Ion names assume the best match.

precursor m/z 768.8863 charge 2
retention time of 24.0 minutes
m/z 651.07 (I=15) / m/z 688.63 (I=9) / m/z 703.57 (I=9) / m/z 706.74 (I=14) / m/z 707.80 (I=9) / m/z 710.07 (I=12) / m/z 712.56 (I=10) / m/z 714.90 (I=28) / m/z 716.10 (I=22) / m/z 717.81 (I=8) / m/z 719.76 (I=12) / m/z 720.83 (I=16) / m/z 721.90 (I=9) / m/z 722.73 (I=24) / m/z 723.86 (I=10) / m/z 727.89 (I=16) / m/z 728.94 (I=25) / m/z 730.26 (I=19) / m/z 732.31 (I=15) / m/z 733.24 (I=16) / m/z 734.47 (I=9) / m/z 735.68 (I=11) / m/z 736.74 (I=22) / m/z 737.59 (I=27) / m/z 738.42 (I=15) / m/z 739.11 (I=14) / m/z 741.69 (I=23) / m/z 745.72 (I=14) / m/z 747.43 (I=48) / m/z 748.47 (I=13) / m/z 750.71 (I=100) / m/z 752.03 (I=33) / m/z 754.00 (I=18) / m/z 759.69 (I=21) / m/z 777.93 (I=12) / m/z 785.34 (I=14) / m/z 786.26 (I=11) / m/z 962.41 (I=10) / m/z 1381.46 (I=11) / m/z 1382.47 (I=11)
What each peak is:
y7 785.34
b4 651.07
b5 752.03
b7 962.41
precursor-H2O++ 759.69
Top candidate: (+229.16)-SSC(+57.02)STPLSQANR
Certainty: probable
Modified residues: a TMT 6/10/11-plex tag on the N-terminus and carbamidomethylation on C3 | Calculated mass: 1535.7565 Da | Bonds covered: 3 of 11 | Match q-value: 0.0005 | From protein: Eukaryotic translation initiation factor 4E transporter (EIF4ENIF1, Q9NRA8) | Location: 765-776 | Species: Homo sapiens | Observed mass: 1535.758 Da | Residues whose order the peaks leave open: S1-S4, P6-L7, S8-R12

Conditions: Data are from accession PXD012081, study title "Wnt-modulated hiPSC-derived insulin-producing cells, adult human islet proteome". Organism of origin: Homo sapiens. Sample details: run type: fraction series; material: hiPSC-derived pancreatic endocrine cells and adult pancreatic islets (mixed in TMT pool); extract: basic pH reversed-phase peptide fraction. Proteolysis: trypsin. Mass spectrometer Orbitrap Fusion, fragmentation CID. Fragment tolerance: 0.5 m/z.